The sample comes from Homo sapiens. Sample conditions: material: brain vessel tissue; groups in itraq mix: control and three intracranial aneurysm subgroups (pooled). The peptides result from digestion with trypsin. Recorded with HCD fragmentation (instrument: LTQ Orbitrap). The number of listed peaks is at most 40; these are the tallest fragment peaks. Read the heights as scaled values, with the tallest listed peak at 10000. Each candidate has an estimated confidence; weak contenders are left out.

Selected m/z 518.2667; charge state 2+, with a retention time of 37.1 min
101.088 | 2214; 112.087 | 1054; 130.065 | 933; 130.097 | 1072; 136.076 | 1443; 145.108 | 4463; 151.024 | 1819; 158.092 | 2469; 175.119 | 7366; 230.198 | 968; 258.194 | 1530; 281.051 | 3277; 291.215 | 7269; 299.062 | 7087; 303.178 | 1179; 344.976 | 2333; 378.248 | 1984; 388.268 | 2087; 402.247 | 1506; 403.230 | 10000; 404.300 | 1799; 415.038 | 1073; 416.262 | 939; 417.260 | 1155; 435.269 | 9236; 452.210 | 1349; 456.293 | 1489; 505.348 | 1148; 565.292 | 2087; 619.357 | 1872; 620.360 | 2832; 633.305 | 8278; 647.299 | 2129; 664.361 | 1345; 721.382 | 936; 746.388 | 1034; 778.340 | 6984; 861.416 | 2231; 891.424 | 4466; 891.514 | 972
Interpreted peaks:
175.12 y1
403.23 y3
647.30 y5
778.34 y6
258.19 b1
633.31 b4
746.39 b5
861.42 b6
158.09 y1-17
230.20 a1
112.09 immonium R-17
145.11 whole tag
Peptide: [+144.1021]-LMEDLDR
Estimated probability: 0.95
Formula: C40[13C]3H74N11[15N]O15S; Bond coverage: 5 of 6; Protein: Protein S100-A6 (S100A6, P06703); Position in protein: 56-62; Measured neutral mass: 1034.519 Da; Stretches of unproven order: E3-D4